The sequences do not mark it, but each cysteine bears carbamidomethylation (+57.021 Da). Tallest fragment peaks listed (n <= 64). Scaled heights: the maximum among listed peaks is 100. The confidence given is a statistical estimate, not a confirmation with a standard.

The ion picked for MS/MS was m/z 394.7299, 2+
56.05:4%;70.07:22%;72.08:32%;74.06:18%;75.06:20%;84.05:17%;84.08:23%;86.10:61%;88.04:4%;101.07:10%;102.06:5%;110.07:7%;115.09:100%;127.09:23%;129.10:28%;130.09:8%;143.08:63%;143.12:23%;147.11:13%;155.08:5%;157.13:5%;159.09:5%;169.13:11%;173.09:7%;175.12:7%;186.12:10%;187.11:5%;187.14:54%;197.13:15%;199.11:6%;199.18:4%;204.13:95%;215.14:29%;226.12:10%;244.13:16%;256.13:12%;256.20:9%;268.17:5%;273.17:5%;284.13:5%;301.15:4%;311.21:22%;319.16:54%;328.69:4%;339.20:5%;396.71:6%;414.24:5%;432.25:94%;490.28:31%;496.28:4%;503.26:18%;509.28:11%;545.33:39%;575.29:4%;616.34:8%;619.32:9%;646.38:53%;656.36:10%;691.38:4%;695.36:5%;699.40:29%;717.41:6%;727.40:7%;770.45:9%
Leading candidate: AATIIDGK 99%
Modifications: none; Chemical formula: C34H61N9O12; Theoretical neutral mass: 787.4440 Da; Precursor error: +1.6 ppm; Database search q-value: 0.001; Protein: Bifunctional protein FolD (folD, A0A7H8UJS9); Neutral mass: 787.445 Da
Labelled peaks:
147.11,y1
204.13,y2
319.16,y3
432.25,y4
545.33,y5
273.17,y5++
646.38,y6
717.41,y7
143.08,b2
244.13,b3
129.10,y1-H2O
130.09,y1-NH3
186.12,y2-H2O
187.11,y2-NH3
301.15,y3-H2O
414.24,y4-H2O
699.40,y7-H2O
226.12,b3-H2O
339.20,b4-H2O
115.09,a2
155.08,internal AT-H2O
173.09,internal AT
187.14,internal TI-CO
197.13,internal TI-H2O
215.14,internal TI
74.06,imm(T)
84.08,imm(K-NH3)
86.10,imm(L/I)
88.04,imm(D)

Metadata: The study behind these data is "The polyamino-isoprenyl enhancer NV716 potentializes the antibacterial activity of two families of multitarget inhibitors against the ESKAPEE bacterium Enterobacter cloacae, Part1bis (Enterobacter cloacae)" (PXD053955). Source species: Enterobacter cloacae. Sample conditions: strain: ATCC 23355; material: cell lysate; extract: streptavidin enrichment of click-labelled proteins. Peptides were generated by digestion with trypsin. Source instrument: Q Exactive Plus. Note that fragments of known charge are reported as if singly charged.